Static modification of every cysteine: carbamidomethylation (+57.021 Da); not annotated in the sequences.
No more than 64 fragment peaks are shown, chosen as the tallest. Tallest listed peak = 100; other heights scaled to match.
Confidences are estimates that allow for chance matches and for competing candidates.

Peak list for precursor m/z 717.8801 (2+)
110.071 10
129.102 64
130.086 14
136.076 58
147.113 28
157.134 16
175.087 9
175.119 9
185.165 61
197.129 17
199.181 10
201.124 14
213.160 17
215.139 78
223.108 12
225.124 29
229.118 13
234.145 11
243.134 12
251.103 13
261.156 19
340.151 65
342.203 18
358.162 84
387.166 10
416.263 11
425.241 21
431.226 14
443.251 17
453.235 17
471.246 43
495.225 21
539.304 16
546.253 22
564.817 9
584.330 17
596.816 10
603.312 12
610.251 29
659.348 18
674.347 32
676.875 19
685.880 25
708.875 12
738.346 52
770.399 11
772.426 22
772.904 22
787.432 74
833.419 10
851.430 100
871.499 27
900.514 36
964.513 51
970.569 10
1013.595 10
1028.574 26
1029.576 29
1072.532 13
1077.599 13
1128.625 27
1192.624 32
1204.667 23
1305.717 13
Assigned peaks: 147.113: y1+ +K; 234.145: y2+ +S; 495.225: y4+ +M[+15.9949]N; 610.251: y5+ +D; 738.346: y6+ +K; 851.430: y7+ +L; 964.513: y8+ +I; 1077.599: y9+ +L; 539.304: y9++; 1192.624: y10+ +D; 596.816: y10++; 1305.717: y11+ +L; 243.134: b2+ +EL; 358.162: b3+ +D; 471.246: b4+ +L; 584.330: b5+ +I; 129.102: y1-H2O+; 130.086: y1-NH3+; 431.226: y4-CH4SO+; 546.253: y5-CH4SO+; 674.347: y6-CH4SO+; 787.432: y7-CH4SO+; 833.419: y7-H2O+; 900.514: y8-CH4SO+; 1013.595: y9-CH4SO+; 1128.625: y10-CH4SO+; 564.817: y10-CH4SO++; 225.124: b2-H2O+; 340.151: b3-H2O+; 453.235: b4-H2O+; 215.139: a2+; 443.251: a4+; 685.880: precursor-CH4SO++; 708.875: precursor-H2O++; 201.124: LD-CO internal; 229.118: LD internal; 342.203: LDL internal
Call: ELDLILKDM[+15.9949]NSK
Match confidence: very high, 99%
Measured neutral mass: 1433.746 Da; Residues whose order the peaks leave open: M9-N10

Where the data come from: Sample: Borreliella burgdorferi.